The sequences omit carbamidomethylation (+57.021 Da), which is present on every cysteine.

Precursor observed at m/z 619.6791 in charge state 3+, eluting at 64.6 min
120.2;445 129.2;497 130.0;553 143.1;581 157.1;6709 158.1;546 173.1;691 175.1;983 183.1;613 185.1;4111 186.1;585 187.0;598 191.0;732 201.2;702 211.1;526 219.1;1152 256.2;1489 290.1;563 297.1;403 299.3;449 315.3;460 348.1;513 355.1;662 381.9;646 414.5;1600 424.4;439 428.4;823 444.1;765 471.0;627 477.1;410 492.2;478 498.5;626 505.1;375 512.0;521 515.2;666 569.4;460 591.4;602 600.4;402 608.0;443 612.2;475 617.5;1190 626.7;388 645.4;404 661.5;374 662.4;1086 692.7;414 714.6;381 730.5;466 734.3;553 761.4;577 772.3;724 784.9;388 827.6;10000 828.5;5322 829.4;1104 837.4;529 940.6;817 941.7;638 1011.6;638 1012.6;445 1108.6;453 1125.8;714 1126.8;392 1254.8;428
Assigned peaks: 175.1 y1 +R | 617.5 y5 | 730.5 y6 +I | 827.6 y7 +P | 414.5 y7 2+ | 940.6 y8 +I | 471.0 y8 2+ | 1011.6 y9 +A | 1125.8 y10 +N | 1254.8 y11 +E | 185.1 b2 +AI | 256.2 b3 +A | 600.4 y5-NH3 | 157.1 a2 or y1-H2O | 120.2 F immonium | 828.5 y7 13C | 1012.6 y9 13C | 1126.8 y10 13C
Match: AIAFAEENAIPINVTKR (prob. 0.99)
Mods: none
Chemical formula: C83H137N23O25
Monoisotopic mass: 1856.0156 Da
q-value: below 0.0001
From protein: Argininosuccinate synthase (argG, A0QYS6)
Measured neutral mass: 1856.015 Da

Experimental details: The sample is from Mycolicibacterium smegmatis. The sample: material: whole cells; medium: Middlebrook 7H9; time: mid-exponential phase (OD600 0.8); genotype: wild type. The sample was digested using trypsin. Measurements were performed with Orbitrap Fusion as the instrument. MS2 resolution: low (0.5 m/z tolerance).